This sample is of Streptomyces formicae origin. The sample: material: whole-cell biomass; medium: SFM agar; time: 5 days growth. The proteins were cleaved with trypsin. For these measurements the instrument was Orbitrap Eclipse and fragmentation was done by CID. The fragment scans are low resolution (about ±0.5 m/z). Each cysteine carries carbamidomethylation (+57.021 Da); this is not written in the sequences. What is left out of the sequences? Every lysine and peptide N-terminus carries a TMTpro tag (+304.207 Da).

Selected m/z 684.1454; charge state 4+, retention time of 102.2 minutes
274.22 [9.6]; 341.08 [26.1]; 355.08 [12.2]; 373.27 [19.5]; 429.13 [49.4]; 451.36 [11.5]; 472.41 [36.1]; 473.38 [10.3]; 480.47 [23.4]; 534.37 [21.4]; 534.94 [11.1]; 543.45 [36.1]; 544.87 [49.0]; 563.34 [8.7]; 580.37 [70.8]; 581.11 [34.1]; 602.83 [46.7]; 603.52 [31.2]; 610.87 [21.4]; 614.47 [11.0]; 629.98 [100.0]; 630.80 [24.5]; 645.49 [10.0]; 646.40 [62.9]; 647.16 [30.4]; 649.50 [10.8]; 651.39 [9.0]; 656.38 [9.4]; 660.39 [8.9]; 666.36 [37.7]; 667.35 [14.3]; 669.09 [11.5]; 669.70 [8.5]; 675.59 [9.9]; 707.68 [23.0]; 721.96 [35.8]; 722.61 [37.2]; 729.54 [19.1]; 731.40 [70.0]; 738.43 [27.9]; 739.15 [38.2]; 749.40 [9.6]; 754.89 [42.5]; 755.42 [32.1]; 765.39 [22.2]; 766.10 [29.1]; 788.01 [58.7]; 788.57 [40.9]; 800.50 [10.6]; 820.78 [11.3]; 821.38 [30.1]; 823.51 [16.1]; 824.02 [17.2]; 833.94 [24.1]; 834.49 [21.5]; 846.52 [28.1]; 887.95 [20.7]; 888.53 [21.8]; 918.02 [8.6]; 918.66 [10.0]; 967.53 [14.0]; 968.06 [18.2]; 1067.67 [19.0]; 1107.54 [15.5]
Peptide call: IELGEIEAVLASHPAVADAAVVVR
Confidence in the match: 99%
Also possible: nothing close
Modifications: only the fixed ones
Molecular formula: C116[13C]7H206N30[15N]2O37
Precursor error: +4.7 ppm
Matched intensity: 32%
Cleavages seen: 17 of 23
Protein match: Siderophore biosynthesis non-ribosomal peptide synthetase modules (KY5_3423, A0A291Q9R1)
Protein positions: 1971-1994
Ions assigned: 274.22: y2, 373.27: y3, 472.41: y4, 473.38: y4 13C, 534.37: y11^2+, 543.45: y5, 602.83: y12^2+, 614.47: y6, 646.40: y13^2+, 660.39: b3, 729.54: y7, 738.43: y15^2+, 765.39: b12^2+, 788.01: y16^2+, 800.50: y8, 823.51: y17^2+, 833.94: b13^2+, 846.52: b5, 887.95: y18^2+, 918.02: b15^2+, 967.53: b16^2+, 1067.67: y11